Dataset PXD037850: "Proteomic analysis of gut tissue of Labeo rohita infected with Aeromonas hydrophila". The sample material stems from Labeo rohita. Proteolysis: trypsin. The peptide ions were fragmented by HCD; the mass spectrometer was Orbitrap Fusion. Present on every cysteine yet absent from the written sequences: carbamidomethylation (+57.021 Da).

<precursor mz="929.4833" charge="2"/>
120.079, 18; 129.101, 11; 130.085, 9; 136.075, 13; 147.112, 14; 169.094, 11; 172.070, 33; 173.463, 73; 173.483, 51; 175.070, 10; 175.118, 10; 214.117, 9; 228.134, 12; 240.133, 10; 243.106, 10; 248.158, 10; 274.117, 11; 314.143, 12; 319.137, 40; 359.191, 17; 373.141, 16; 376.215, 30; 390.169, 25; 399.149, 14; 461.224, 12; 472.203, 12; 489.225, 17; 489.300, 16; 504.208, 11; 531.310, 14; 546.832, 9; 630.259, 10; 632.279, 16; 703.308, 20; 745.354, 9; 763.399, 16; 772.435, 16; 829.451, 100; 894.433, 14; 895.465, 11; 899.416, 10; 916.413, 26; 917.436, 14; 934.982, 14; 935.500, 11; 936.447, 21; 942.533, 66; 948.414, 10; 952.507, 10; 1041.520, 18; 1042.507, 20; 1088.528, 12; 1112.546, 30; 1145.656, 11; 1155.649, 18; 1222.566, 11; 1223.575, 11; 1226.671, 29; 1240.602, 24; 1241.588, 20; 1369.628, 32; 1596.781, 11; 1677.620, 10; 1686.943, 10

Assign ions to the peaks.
[(147.112, "y1"), (248.158, "y2"), (376.215, "y3"), (489.300, "y4"), (772.435, "y6"), (829.451, "y7"), (942.533, "y8"), (1155.649, "y10"), (1226.671, "y11"), (172.070, "b1"), (319.137, "b2"), (632.279, "b5"), (703.308, "b6"), (916.413, "b8"), (129.101, "y1-18"), (130.085, "y1-17"), (359.191, "y3-17"), (314.143, "internal-ANQ"), (120.079, "Imm-F")]

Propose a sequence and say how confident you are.
* (+43.01)-QFANQANVIGPWIQTK	fairly confident, 90%

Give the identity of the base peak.
The ion y7 accounts for m/z 829.451: the last 7 residues (GPWIQTK), charge 1+.

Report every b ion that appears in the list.
b1, b2, b5, b6 and b8.

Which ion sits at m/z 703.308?
m/z 703.308 = b6; the first 6 residues (QFANQA), charge 1+.